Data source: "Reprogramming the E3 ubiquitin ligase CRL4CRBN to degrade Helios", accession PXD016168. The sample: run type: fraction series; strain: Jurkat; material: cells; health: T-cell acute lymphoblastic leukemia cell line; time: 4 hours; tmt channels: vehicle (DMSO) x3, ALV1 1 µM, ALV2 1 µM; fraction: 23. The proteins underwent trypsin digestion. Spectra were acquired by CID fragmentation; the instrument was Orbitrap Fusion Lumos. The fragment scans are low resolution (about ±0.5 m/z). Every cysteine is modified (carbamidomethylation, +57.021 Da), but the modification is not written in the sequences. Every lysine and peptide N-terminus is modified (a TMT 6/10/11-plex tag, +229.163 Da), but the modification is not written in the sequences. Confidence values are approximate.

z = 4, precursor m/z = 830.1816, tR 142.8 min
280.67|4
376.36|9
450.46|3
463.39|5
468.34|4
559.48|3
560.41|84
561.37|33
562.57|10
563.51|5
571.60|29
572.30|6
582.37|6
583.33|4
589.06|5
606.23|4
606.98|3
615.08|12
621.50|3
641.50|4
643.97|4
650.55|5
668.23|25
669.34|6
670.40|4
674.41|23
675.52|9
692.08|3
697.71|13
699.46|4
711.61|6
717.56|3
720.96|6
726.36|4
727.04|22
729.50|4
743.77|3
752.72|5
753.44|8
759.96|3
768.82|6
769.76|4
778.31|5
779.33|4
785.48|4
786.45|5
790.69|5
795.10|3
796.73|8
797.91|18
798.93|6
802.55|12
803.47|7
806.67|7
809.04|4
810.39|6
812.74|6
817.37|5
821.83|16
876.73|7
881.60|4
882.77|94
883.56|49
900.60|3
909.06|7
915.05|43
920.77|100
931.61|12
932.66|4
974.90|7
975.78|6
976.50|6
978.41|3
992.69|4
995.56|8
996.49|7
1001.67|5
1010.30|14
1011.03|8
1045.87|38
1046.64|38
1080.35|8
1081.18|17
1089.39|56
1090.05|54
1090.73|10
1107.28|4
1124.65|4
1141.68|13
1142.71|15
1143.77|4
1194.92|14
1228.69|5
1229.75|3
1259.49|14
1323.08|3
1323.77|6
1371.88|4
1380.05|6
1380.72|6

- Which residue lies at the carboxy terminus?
  Lysine (K).

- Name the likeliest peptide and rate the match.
  LPQWTHPNSMDNLPSAASPLEQNPSK, confident, 99%

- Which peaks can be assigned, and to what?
  376.36 -> y1; 463.39 -> y2; 560.41 -> y3; 561.37 -> y3 M+1; 571.60 -> y8^2; 615.08 -> y9^2; 674.41 -> y4; 675.52 -> y4 M+1; 785.48 -> y5-NH3; 802.55 -> y5; 803.47 -> y5 M+1; 821.83 -> y21^3; 882.77 -> b13^2; 931.61 -> y6; 932.66 -> y6 M+1; 992.69 -> b6; 1010.30 -> b16^2; 1045.87 -> b17^2; 1080.35 -> b18-H2O^2; 1089.39 -> b18^2; 1124.65 -> y8-NH3; 1141.68 -> y8; 1228.69 -> y9; 1229.75 -> y9 M+1